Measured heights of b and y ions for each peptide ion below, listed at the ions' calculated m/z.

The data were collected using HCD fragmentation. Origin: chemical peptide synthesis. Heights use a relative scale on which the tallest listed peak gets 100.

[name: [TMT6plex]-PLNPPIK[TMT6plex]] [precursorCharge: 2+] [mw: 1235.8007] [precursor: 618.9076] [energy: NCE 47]
376.276, 100 [y1+]; 683.465, 88 [y4+]; 586.413, 68 [y3+]; 554.350, 59 [b3+];
440.307, 54 [b2+]; 489.360, 20 [y2+]; 327.223, 11 [b1+]; 651.403, 6 [b4+];
797.508, 4 [y5+]; 342.236, 2 [y4++]

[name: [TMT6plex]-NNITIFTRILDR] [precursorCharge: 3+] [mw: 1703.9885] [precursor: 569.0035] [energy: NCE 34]
765.946, 100 [b11++]; 175.119, 85 [y1+]; 458.256, 18 [b2+]; 672.388, 17 [b4+];
571.340, 13 [b3+]; 595.348, 12 [b8++]; 785.472, 10 [b5+]; 516.314, 9 [y4+];
344.213, 5 [b1+]; 517.311, 5 [y8++]; 681.399, 5 [y11++]; 708.432, 5 [b10++];
403.230, 4 [y3+]; 567.835, 4 [y9++]; 624.377, 3 [y10++]; 651.890, 3 [b9++];
290.146, 2 [y2+]; 387.235, 2 [y6++]; 460.769, 2 [y7++]; 932.540, 1 [b6+]

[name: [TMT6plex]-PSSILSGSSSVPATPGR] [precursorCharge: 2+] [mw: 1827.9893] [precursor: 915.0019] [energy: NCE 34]
598.331, 100 [y6+]; 614.371, 75 [b4+]; 727.455, 71 [b5+]; 175.119, 70 [y1+];
329.193, 62 [y3+]; 1231.673, 62 [b11+]; 501.287, 57 [b3+]; 1102.549, 49 [y12+];
1215.633, 49 [y13+]; 1132.605, 46 [b10+]; 414.255, 43 [b2+]; 1015.517, 41 [y11+];
814.487, 37 [b6+]; 871.463, 34 [y9+]; 1328.726, 29 [b12+]; 1415.749, 19 [y15+];
1500.811, 19 [b14+]; 430.241, 11 [y4+]

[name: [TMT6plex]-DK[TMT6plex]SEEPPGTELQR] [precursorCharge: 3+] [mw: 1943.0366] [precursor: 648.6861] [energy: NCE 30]
524.290, 100 [b5++]; 459.768, 36 [b4++]; 449.243, 33 [y8++]; 572.816, 26 [b6++];
175.119, 23 [y1+]; 649.853, 20 [b8++]; 897.479, 17 [y8+]; 416.262, 14 [y3+];
345.197, 13 [b1+]; 800.426, 13 [y7+]; 764.898, 11 [b10++]; 400.717, 8 [y7++];
351.731, 7 [b2++]; 395.247, 7 [b3++]; 1047.572, 6 [b5+]; 700.377, 4 [b9++];
703.373, 4 [y6+]; 885.470, 4 [b12++]; 821.440, 3 [b11++]; 303.178, 2 [y2+];
545.304, 2 [y4+]; 1026.521, 2 [y9+]; 621.343, 1 [b7++]; 646.352, 1 [y5+];
918.530, 1 [b4+]

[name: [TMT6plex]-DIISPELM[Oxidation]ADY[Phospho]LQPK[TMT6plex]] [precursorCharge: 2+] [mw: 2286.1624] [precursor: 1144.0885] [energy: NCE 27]
473.328, 100 [y2+]; 658.397, 64 [b4+]; 571.365, 57 [b3+]; 458.281, 22 [b2+];
957.501, 20 [y5+]; 1629.780, 20 [y11+]; 1814.849, 20 [b13+]; 345.197, 18 [b1+];
1716.812, 18 [y12+]; 997.577, 13 [b7+]; 1330.676, 13 [b10+]; 601.387, 12 [y3+];
884.493, 12 [b6+]; 376.276, 7 [y1+]; 1686.790, 7 [b12+]; 714.471, 6 [y4+];
815.393, 6 [y11++]; 1290.600, 5 [y8+]; 858.909, 4 [y12++]; 1215.649, 4 [b9+];
1403.684, 3 [y9+]; 1573.706, 3 [b11+]; 1942.980, 3 [y14+]; 1829.896, 2 [y13+]

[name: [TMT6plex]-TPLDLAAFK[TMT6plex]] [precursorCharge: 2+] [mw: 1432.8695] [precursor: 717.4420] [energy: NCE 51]
331.218, 100 [b1+]; 656.382, 86 [b4+]; 376.276, 58 [y1+]; 523.344, 35 [y2+];
594.381, 21 [y3+]; 665.418, 14 [y4+]; 769.466, 13 [b5+]; 541.355, 10 [b3+];
778.502, 6 [y5+]; 840.503, 6 [b6+]; 428.271, 3 [b2+]; 893.529, 2 [y6+];
911.540, 1 [b7+]

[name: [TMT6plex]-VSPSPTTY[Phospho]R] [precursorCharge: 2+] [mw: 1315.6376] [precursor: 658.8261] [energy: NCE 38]
329.239, 100 [b1+]; 416.271, 80 [b2+]; 175.119, 70 [y1+]; 988.414, 62 [y8+];
901.382, 58 [y7+]; 600.355, 56 [b4+]; 717.297, 31 [y5+]; 804.329, 17 [y6+];
798.456, 16 [b6+]; 1142.533, 16 [b8+]; 899.504, 11 [b7+]; 418.149, 7 [y2+];
519.196, 5 [y3+]; 451.194, 3 [y7++]; 620.244, 3 [y4+]; 513.323, 2 [b3+]

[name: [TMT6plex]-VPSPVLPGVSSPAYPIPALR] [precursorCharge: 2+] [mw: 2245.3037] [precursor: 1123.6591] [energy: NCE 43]
329.239, 100 [b1+]; 1424.790, 36 [y14+]; 456.293, 25 [y4+]; 175.119, 22 [y1+];
666.430, 20 [y6+]; 997.583, 19 [y9+]; 513.323, 16 [b3+]; 709.445, 16 [b5+];
822.529, 10 [b6+]; 1171.647, 9 [y11+]; 1918.080, 7 [y19+]; 426.291, 6 [b2+];
829.493, 5 [y7+]; 1084.615, 5 [y10+]; 1327.737, 5 [y13+]; 1537.874, 4 [y15+];
288.203, 3 [y2+]; 1733.995, 3 [y17+]; 900.530, 2 [y8+]; 1270.715, 2 [y12+];
359.240, 1 [y3+]; 569.377, 1 [y5+]; 610.376, 1 [b4+]; 976.603, 1 [b8+];
1075.671, 1 [b9+]

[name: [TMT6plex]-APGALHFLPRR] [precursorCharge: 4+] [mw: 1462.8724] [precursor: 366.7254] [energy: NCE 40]
301.207, 100 [b1+]; 455.282, 63 [b3+]; 175.119, 52 [y1+]; 526.319, 29 [b4+];
344.716, 15 [y5++]; 428.273, 14 [y3+]; 413.246, 10 [y6++]; 398.260, 8 [b2+];
214.640, 7 [y3++]; 271.182, 7 [y4++]; 275.833, 7 [y6+++]; 688.425, 7 [y5+];
541.357, 6 [y4+]; 639.403, 4 [b5+]; 469.788, 2 [y7++]; 533.817, 2 [y9++]

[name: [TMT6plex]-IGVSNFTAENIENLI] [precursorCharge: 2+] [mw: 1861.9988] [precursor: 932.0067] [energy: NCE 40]
700.419, 100 [b5+]; 499.344, 61 [b3+]; 847.488, 55 [b6+]; 948.535, 49 [b7+];
400.276, 39 [b2+]; 586.376, 31 [b4+]; 343.254, 30 [b1+]; 1019.572, 30 [b8+];
1148.615, 26 [b9+]; 1262.658, 17 [b10+]

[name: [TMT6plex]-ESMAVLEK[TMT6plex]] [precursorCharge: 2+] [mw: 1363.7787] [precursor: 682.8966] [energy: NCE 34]
747.391, 100 [b5+]; 648.322, 96 [b4+]; 376.276, 92 [y1+]; 618.402, 85 [y3+];
359.213, 79 [b1+]; 1006.580, 60 [y7+]; 505.318, 56 [y2+]; 577.285, 52 [b3+];
860.475, 51 [b6+]; 989.518, 51 [b7+]; 717.471, 48 [y4+]; 788.508, 47 [y5+];
446.245, 43 [b2+]; 919.548, 23 [y6+]; 460.278, 1 [y6++]